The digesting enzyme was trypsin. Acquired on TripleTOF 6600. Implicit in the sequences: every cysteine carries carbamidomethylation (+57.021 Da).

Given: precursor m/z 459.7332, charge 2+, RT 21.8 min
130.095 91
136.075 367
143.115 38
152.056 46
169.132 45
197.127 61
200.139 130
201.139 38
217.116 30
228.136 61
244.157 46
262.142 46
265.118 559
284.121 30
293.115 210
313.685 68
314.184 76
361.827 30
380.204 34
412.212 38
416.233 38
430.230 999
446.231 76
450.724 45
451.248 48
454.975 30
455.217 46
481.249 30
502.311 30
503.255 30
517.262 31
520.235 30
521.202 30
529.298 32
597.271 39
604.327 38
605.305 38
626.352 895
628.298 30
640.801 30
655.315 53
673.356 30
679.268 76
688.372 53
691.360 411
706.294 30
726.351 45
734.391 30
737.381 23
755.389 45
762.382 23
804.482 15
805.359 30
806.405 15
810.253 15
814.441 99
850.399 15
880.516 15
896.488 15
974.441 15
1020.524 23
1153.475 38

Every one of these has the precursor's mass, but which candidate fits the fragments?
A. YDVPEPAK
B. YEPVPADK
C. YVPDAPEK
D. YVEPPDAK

B

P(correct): 99%
Labelled peaks:
- 262.142: y2
- 430.230: y4
- 529.298: y5
- 626.352: y6
- 313.685: y6++
- 755.389: y7
- 293.115: b2
- 412.212: y4-H2O
- 737.381: y7-H2O
- 265.118: a2
- 450.724: prec-H2O++
- 169.132: PV-CO internal
- 197.127: PV internal
- 136.075: immonium Y